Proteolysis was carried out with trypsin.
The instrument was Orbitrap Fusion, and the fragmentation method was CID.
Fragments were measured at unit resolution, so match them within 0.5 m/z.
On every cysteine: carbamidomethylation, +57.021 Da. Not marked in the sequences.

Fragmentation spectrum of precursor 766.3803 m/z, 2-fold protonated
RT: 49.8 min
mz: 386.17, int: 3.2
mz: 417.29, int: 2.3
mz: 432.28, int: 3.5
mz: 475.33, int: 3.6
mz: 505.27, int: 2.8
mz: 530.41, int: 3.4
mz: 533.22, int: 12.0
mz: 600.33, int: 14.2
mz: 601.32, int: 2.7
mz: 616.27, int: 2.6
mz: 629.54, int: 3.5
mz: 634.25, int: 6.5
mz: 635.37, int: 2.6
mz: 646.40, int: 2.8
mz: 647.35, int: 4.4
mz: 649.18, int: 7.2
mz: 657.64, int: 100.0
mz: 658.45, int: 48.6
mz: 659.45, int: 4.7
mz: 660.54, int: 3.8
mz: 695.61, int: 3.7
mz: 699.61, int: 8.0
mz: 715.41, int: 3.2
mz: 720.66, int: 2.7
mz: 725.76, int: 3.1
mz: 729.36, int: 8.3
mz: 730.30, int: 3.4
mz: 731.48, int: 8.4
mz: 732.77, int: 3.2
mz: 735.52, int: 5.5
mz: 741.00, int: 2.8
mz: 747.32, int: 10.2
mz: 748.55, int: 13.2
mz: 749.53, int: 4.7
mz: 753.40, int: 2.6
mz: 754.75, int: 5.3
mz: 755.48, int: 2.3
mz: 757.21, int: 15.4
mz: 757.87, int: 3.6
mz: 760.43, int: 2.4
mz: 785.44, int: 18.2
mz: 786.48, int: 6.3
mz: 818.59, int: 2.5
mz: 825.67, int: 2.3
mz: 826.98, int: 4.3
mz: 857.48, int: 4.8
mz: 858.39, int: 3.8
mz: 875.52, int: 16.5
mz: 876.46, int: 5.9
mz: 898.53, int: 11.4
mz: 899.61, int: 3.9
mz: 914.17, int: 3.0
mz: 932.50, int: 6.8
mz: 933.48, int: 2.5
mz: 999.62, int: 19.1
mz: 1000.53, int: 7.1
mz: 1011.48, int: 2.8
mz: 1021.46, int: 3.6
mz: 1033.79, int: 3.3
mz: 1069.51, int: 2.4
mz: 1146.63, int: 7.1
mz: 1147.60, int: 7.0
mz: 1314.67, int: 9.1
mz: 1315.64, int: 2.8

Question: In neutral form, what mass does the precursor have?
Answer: 1530.746 Da, found by subtracting 1.00728 from the m/z and multiplying the difference by 2.

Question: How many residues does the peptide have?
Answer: 15 residues.

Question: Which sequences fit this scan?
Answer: {"GCPAFTLQGPAGEAR": 0.99}

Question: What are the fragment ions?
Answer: 657.64 y(13) 2+, 999.62 y(10), 785.44 y(8), 875.52 b(8), 757.21 precursor-H2O 2+, 600.33 y(6), 533.22 b(5), 898.53 y(9), 747.32 b(7), 1314.67 y(13), 729.36 b(7)-H2O, 1146.63 y(11), 1000.53 y(10) iso1, 932.50 b(9), 634.25 b(6), 786.48 y(8) iso1, 876.46 b(8) iso1, 857.48 b(8)-H2O, 899.61 y(9) iso1, 432.28 y(4), 730.30 b(7)-H2O iso1, 386.17 b(4), 1011.48 b(10)-H2O, 1315.64 y(13) iso1, 505.27 a(5), 601.32 y(6) iso1, 635.37 b(6) iso1, 616.27 b(6)-H2O, 933.48 b(9) iso1

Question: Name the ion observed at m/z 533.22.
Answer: Peak m/z 533.22 -> b(5): the first 5 residues (GCPAF), charge 1+.